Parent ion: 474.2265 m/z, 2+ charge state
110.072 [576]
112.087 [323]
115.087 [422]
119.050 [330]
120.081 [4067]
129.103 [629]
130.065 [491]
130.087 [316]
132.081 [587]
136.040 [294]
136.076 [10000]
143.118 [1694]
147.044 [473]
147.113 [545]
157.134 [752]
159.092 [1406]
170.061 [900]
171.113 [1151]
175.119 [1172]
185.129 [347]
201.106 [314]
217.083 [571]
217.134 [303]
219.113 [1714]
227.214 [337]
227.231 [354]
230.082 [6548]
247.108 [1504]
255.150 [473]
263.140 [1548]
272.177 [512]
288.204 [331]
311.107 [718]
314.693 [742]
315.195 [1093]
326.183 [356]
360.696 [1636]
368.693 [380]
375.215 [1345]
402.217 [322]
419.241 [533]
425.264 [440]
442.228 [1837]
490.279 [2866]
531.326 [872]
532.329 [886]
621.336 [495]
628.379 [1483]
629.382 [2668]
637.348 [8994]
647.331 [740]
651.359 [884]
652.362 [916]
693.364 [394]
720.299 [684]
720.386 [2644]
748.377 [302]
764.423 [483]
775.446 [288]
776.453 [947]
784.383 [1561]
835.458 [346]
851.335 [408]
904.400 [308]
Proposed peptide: YM[Oxidation]FARPF
Est. probability: 99%
Could also be: n/a
Molecular formula: C46H62N10O10S; Monoisotopic mass: 946.4371 Da; Intensity explained: 48%; From protein: Large ribosomal subunit protein eL21 (rpl21, Q6IQQ0); Observed mass: 946.438 Da; Residues whose order the peaks leave open: P6-F7
Ion assignments:
y2 263.140
y3 419.241
y4 490.279
y5 637.348
y6 784.383
b2 311.107
y3-NH3 402.217
y6-CH4SO 720.386
b2-CH4SO 247.108
parent-CH4SO²⁺ 442.228
internal FAR 375.215
imm R-NH3 112.087
imm F 120.081
imm Y 136.076

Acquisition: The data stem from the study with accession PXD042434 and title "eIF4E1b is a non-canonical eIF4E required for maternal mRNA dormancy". Derived from Danio rerio. Protease for the digest: trypsin. Fragmentation mode: HCD.